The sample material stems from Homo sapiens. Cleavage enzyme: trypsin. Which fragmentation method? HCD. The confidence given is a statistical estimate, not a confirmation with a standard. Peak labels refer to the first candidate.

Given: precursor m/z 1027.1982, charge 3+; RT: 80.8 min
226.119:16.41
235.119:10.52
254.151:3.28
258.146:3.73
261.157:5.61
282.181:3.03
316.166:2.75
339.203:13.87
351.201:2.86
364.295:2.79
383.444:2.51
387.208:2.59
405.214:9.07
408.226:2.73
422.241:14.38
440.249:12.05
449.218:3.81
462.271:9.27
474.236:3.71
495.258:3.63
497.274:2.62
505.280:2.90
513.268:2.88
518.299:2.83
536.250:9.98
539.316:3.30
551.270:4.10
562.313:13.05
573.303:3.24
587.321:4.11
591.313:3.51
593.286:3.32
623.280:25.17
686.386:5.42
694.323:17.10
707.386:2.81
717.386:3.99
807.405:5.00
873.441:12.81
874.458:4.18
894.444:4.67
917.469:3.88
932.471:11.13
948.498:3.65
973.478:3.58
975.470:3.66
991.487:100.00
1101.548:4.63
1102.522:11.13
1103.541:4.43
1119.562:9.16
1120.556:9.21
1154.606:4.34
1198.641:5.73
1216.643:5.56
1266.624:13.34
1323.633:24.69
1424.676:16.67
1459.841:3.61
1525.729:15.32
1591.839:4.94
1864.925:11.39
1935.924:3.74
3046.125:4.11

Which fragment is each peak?
* 261.157 = y_2
* 449.218 = y_4
* 536.250 = y_5
* 623.280 = y_6
* 694.323 = y_7
* 807.405 = y_8
* 894.444 = y_9
* 991.487 = y_10
* 1119.562 = y_11
* 1266.624 = y_12
* 1323.633 = y_13
* 1424.676 = y_14
* 1525.729 = y_15
* 932.471 = y_18++
* 518.299 = b_5
* 1216.643 = b_13
* 973.478 = y_10-H2O
* 1101.548 = y_11-H2O
* 1102.522 = y_11-NH3
* 551.270 = y_11-H2O++
* 254.151 = b_3-H2O
* 587.321 = b_6-H2O
* 686.386 = b_7-H2O
* 917.469 = b_10-H2O
* 1198.641 = b_13-H2O
* 226.119 = int PQ
* 258.146 = int SAV
* 282.181 = int PLA
* 339.203 = int PQL
* 405.214 = int SAVF
* 440.249 = int PQLT
* 1120.556 = y_11 isotope

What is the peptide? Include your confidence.
ISAVFSVSGSPLAPQLTTGFQPSLASSGMNK
Chance of being right: 99%

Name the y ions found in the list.
y2, y4, y5, y6, y7, y8, y9, y10, y11, y12, y13, y14, y15 and y18.